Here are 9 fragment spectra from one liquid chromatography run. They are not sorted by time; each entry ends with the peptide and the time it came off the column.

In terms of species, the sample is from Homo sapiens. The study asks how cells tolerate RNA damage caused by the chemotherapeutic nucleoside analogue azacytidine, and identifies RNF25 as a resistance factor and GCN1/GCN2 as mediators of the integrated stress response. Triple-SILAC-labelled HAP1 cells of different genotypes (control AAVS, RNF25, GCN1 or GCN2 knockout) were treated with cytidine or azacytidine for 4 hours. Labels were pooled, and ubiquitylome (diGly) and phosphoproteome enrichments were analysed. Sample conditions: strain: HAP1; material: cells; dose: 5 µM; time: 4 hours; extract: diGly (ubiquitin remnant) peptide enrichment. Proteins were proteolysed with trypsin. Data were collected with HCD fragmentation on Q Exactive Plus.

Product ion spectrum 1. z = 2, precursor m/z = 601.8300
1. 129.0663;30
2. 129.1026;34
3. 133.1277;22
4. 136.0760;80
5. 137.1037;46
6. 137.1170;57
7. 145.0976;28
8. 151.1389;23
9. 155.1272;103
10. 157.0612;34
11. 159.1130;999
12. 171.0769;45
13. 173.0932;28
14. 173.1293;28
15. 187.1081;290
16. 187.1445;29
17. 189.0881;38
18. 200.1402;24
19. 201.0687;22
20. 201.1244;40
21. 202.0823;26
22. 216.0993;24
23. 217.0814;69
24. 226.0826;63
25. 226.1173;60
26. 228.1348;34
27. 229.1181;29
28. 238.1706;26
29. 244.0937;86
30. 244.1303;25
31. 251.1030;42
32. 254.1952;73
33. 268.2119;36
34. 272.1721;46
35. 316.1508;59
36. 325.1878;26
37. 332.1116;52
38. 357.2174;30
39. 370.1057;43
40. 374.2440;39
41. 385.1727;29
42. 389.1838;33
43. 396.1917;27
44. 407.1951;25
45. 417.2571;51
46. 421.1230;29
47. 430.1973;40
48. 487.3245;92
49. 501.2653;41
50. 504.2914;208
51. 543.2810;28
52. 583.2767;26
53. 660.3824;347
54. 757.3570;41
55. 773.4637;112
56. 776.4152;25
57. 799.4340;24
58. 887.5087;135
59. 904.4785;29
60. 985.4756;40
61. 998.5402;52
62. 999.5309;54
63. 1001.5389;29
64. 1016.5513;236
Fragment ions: 155.1272 = y1 +K[Label:13C(6)15N(2)] | 254.1952 = y2 +V | 417.2571 = y3 +Y | 504.2914 = y4 +S | 660.3824 = y6 +GV | 773.4637 = y7 +L | 887.5087 = y8 +N | 1016.5513 = y9 +E | 187.1081 = b2 +SV | 316.1508 = b3 +E | 430.1973 = b4 +N | 543.2810 = b5 +L | 137.1170 = y1-H2O | 998.5402 = y9-H2O | 999.5309 = y9-NH3 | 583.2767 = b6-NH3 | 159.1130 = a2 | 200.1402 = int. NL-CO | 201.1244 = int. VE-CO | 216.0993 = int. EN-CO | 226.0826 = int. EN-H2O | 226.1173 = int. GVS-H2O | 228.1348 = int. NL | 229.1181 = int. VE | 244.0937 = int. EN | 244.1303 = int. GVS | 251.1030 = int. SY | 407.1951 = int. GVSY | 136.0760 = immonium Y
Best match: SVENLGVSYVK[Label:13C(6)15N(2)] (high)
Recorded at 44.5 min

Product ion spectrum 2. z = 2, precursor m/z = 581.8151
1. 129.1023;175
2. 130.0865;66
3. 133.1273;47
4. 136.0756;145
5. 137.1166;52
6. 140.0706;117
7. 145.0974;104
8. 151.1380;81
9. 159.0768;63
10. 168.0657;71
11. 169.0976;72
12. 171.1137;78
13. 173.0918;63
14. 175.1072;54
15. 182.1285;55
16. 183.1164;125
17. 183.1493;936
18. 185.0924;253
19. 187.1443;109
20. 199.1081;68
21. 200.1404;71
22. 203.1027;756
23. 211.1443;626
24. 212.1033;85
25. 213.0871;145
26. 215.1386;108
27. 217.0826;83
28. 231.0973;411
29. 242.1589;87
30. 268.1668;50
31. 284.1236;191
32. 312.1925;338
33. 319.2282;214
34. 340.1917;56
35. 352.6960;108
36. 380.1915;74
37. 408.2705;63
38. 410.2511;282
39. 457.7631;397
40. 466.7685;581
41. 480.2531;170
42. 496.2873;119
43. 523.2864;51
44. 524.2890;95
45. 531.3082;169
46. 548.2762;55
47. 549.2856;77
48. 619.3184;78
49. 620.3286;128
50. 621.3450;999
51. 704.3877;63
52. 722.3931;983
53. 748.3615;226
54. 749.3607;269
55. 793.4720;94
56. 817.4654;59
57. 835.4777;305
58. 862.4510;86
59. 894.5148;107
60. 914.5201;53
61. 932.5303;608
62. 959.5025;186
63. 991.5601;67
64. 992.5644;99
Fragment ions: 242.1589 = y2 +SK[Label:13C(6)15N(2)] | 410.2511 = y4 +PA | 524.2890 = y5 +N | 621.3450 = y6 +P | 722.3931 = y7 +T | 835.4777 = y8 +L | 932.5303 = y9 +P | 466.7685 = y9++ | 231.0973 = b2 +TE | 137.1166 = y1-H2O | 704.3877 = y7-H2O | 352.6960 = y7-H2O++ | 817.4654 = y8-H2O | 914.5201 = y9-H2O | 457.7631 = y9-H2O++ | 213.0871 = b2-H2O | 203.1027 = a2 | 159.0768 = int. AS | 169.0976 = int. PA | 171.1137 = int. TP-CO | 183.1493 = int. PL-CO | 187.1443 = int. LT-CO | 199.1081 = int. TP | 211.1443 = int. PL | 212.1033 = int. PN | 215.1386 = int. LT | 312.1925 = int. PLT | 380.1915 = int. PNPA | 523.2864 = int. PLTPN
Best match: TEPLTPNPASK[Label:13C(6)15N(2)] (high)
Recorded at 29.7 min

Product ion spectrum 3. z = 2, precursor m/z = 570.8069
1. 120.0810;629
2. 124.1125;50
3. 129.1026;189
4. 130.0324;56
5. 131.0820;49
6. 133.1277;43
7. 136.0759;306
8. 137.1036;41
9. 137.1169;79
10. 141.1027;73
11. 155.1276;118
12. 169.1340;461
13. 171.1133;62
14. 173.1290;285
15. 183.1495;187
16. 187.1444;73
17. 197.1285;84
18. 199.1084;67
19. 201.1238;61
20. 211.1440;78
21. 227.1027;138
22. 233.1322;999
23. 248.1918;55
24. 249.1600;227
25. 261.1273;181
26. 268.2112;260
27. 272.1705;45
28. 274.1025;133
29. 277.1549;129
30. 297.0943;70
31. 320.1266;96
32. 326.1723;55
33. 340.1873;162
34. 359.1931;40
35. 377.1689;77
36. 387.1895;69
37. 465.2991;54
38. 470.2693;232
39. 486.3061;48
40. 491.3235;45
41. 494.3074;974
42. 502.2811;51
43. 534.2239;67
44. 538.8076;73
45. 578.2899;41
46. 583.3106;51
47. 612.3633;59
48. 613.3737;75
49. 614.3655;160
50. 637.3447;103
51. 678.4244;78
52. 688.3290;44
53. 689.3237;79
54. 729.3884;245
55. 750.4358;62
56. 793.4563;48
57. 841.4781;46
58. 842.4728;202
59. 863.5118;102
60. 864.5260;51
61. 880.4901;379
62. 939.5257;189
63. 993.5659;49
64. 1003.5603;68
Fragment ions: 155.1276 = y1 +K[Label:13C(6)15N(2)] | 268.2112 = y2 +L | 494.3074 = y4 +PE | 678.4244 = y6 +AI | 793.4563 = y7 +D | 880.4901 = y8 +S | 993.5659 = y9 +I | 261.1273 = b2 +M[Oxidation]I | 534.2239 = b5 +SDA | 137.1169 = y1-H2O | 197.1285 = b2-CH4SO | 583.3106 = b6-CH4SO | 233.1322 = a2 | 538.8076 = prec-CH4SO++ | 274.1025 = int. SDA | 340.1873 = int. IPE | 387.1895 = int. ISDA
Best match: M[Oxidation]ISDAIPELK[Label:13C(6)15N(2)] (high)
Recorded at 50.6 min

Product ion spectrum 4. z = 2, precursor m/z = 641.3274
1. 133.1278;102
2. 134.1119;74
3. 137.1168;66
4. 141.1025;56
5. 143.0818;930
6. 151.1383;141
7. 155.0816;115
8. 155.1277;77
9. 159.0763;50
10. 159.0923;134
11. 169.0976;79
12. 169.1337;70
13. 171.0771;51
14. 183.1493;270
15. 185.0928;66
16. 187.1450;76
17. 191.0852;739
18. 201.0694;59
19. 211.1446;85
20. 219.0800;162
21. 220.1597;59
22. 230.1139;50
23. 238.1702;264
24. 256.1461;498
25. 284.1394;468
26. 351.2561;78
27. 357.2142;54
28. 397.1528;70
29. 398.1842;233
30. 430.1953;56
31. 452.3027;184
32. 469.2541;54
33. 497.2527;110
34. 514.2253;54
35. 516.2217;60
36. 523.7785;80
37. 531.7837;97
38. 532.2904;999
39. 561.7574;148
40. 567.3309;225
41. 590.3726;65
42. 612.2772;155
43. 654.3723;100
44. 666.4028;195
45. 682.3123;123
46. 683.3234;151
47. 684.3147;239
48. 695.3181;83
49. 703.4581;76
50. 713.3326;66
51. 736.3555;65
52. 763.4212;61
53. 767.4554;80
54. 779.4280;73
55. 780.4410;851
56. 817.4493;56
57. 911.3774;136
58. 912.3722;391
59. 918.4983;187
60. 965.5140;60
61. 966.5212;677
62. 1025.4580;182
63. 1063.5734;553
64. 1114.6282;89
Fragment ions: 151.1383 = y1 +K[Label:2H(4)] | 238.1702 = y2 +S | 351.2561 = y3 +L | 452.3027 = y4 +T | 567.3309 = y5 +D | 666.4028 = y6 +V | 780.4410 = y7 +N | 966.5212 = y8 +W | 1063.5734 = y9 +P | 532.2904 = y9++ | 219.0800 = b2 +SM | 133.1278 = y1-H2O | 134.1119 = y1-NH3 | 220.1597 = y2-H2O | 763.4212 = y7-NH3 | 523.7785 = y9-NH3++ | 201.0694 = b2-H2O | 191.0852 = a2 | 256.1461 = int. PW-CO | 284.1394 = int. PW | 398.1842 = int. PWN | 430.1953 = int. NVDT | 497.2527 = int. PWNV | 612.2772 = int. PWNVD | 159.0923 = immonium W
Best match: SMPWNVDTLSK[Label:2H(4)] (high)
Recorded at 56.7 min

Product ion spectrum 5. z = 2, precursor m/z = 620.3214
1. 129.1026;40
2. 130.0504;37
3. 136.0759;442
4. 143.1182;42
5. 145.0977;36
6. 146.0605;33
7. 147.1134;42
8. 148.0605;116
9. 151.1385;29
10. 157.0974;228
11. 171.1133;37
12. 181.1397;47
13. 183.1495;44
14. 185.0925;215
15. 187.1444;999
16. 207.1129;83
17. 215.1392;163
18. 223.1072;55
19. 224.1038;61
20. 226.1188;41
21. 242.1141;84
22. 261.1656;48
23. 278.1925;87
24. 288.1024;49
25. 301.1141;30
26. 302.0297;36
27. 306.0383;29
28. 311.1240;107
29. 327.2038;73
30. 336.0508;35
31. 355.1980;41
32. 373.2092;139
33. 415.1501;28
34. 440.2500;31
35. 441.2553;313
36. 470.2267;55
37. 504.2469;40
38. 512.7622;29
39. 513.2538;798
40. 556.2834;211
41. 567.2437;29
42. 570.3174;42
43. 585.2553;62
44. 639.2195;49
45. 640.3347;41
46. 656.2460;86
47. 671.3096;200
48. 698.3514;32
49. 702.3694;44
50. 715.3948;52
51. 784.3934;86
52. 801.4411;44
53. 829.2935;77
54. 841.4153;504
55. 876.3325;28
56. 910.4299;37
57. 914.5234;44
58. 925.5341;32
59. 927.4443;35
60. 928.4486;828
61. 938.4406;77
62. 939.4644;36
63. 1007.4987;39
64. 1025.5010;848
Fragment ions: 181.1397 = y1 +R[Label:13C(6)] | 278.1925 = y2 +P | 441.2553 = y3 +Y | 556.2834 = y4 +D | 671.3096 = y5 +D | 784.3934 = y6 +L | 841.4153 = y7 +G | 928.4486 = y8 +S | 1025.5010 = y9 +P | 513.2538 = y9++ | 215.1392 = b2 +TL | 261.1656 = y2-NH3 | 910.4299 = y8-H2O | 1007.4987 = y9-H2O | 504.2469 = y9-H2O++ | 187.1444 = a2 | 143.1182 = int. GL-CO | 157.0974 = int. PS-CO | 171.1133 = int. GL | 185.0925 = int. PS | 224.1038 = int. PSG-H2O | 242.1141 = int. PSG | 355.1980 = int. LPSG | 470.2267 = int. PSGLD | 585.2553 = int. PSGLDD | 136.0759 = immonium Y
Best match: TLPSGLDDYPR[Label:13C(6)] (high)
Recorded at 46.2 min

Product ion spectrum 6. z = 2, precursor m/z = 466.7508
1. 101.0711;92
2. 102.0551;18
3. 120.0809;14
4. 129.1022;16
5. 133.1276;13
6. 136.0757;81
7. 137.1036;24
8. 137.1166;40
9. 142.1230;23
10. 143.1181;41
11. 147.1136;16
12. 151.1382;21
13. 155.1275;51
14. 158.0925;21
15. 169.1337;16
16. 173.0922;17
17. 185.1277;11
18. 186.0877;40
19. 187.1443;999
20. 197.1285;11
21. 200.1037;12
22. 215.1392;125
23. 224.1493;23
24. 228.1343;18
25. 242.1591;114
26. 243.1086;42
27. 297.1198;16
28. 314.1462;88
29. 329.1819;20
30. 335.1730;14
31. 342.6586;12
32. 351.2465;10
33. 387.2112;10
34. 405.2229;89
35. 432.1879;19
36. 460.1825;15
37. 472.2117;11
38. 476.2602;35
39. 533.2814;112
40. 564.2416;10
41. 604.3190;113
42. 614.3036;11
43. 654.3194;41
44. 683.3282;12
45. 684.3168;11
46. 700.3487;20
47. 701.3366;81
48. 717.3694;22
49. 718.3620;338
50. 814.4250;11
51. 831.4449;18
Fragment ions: 155.1275 = y1 +K[Label:13C(6)15N(2)] | 242.1591 = y2 +S | 405.2229 = y3 +Y | 476.2602 = y4 +A | 533.2814 = y5 +G | 604.3190 = y6 +A | 718.3620 = y7 +N | 831.4449 = y8 +L | 215.1392 = b2 +TL | 329.1819 = b3 +N | 137.1166 = y1-H2O | 224.1493 = y2-H2O | 387.2112 = y3-H2O | 700.3487 = y7-H2O | 701.3366 = y7-NH3 | 814.4250 = y8-NH3 | 197.1285 = b2-H2O | 187.1443 = a2 | 158.0925 = int. NA-CO | 186.0877 = int. NA | 200.1037 = int. AGA | 228.1343 = int. LN | 243.1086 = int. NAG | 314.1462 = int. NAGA | 136.0757 = immonium Y
Best match: TLNAGAYSK[Label:13C(6)15N(2)] (high)
Recorded at 24.3 min

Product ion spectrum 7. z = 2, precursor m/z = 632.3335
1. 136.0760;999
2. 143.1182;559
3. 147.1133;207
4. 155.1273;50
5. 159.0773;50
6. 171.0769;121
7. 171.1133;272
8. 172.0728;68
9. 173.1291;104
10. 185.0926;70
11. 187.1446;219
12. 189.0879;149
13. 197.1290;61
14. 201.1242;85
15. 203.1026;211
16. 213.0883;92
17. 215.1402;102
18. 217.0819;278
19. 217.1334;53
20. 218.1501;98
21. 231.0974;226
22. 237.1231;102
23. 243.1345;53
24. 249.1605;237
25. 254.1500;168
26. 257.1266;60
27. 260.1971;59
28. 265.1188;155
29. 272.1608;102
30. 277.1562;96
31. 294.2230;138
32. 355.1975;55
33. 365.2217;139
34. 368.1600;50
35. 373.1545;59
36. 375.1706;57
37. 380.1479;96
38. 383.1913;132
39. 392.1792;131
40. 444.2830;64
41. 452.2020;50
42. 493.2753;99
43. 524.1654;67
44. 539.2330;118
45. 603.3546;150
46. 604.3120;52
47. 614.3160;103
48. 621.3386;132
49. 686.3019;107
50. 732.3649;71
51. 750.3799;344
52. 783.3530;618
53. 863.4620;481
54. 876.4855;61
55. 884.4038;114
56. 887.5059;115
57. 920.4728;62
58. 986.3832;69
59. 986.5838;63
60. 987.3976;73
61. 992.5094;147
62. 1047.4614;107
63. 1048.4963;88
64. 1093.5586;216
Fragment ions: 147.1133 = y1 +K | 218.1501 = y2 +A | 365.2217 = y3 +F | 493.2753 = y4 +Q | 621.3386 = y5 +Q | 750.3799 = y6 +Q[Deamidated] | 863.4620 = y7 +L | 992.5094 = y8 +E | 1093.5586 = y9 +T | 171.1133 = b2 +GL | 272.1608 = b3 +T | 201.1242 = y2-NH3 | 604.3120 = y5-NH3 | 254.1500 = b3-H2O | 383.1913 = b4-H2O | 143.1182 = a2
Best match: GLTELQ[Deamidated]QQFAK (high)
Recorded at 56.0 min

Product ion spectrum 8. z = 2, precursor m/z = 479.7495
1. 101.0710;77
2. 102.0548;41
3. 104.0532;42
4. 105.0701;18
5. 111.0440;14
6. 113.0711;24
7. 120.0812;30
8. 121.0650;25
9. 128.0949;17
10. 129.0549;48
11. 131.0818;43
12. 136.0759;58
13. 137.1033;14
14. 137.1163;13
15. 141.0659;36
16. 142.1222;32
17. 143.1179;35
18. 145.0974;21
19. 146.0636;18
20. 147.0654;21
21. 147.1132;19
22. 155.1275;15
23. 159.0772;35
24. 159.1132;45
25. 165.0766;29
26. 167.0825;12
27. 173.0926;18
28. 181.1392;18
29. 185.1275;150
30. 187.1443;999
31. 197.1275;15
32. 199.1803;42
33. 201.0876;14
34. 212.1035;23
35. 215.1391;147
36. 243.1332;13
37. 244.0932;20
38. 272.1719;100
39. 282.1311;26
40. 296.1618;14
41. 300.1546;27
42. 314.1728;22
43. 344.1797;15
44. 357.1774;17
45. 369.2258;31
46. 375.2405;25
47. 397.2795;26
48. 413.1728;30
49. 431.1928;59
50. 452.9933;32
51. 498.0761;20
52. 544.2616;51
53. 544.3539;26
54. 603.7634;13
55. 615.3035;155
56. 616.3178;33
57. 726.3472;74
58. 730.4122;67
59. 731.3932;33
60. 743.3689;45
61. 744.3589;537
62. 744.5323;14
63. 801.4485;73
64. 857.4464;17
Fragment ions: 185.1275 = y1 +R[Label:13C(6)15N(4)] | 300.1546 = y2 +D | 431.1928 = y3 +M | 744.3589 = y6 +EAL | 857.4464 = y7 +I | 215.1391 = b2 +TI | 344.1797 = b3 +E | 726.3472 = y6-H2O | 197.1275 = b2-H2O | 187.1443 = a2 | 173.0926 = int. EA-CO | 201.0876 = int. EA | 243.1332 = int. IE | 296.1618 = int. IEA-H2O | 314.1728 = int. IEA | 102.0548 = immonium E | 104.0532 = immonium M
Best match: TIEALMDR[Label:13C(6)15N(4)] (high)
Recorded at 43.9 min

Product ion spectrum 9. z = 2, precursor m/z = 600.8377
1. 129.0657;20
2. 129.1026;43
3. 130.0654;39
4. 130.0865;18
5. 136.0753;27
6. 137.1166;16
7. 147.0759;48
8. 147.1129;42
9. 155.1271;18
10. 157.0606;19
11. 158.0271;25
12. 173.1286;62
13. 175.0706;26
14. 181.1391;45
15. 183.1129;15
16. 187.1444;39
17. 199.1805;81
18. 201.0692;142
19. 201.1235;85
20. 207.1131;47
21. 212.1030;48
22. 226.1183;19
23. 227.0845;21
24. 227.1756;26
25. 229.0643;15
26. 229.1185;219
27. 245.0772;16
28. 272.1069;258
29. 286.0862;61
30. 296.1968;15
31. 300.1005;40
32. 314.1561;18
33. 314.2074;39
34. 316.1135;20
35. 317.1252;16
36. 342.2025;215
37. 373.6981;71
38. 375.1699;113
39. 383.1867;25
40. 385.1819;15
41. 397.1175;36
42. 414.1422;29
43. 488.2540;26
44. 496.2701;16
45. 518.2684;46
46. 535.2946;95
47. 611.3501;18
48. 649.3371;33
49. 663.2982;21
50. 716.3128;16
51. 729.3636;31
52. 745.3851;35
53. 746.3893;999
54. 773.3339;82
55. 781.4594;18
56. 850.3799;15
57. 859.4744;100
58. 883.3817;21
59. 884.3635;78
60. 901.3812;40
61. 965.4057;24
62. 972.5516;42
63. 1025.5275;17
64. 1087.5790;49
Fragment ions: 181.1391 = y1 +R[Label:13C(6)] | 535.2946 = y4 +PQE | 649.3371 = y5 +N | 746.3893 = y6 +P | 373.6981 = y6++ | 859.4744 = y7 +I | 972.5516 = y8 +I | 1087.5790 = y9 +D | 229.1185 = b2 +ID | 342.2025 = b3 +I | 518.2684 = y4-NH3 | 729.3636 = y6-NH3 | 201.1235 = a2 | 314.2074 = a3 | 199.1805 = int. II-CO | 212.1030 = int. PN | 226.1183 = int. PQ | 227.1756 = int. II
Best match: IDIIPNPQER[Label:13C(6)] (high)
Recorded at 49.6 min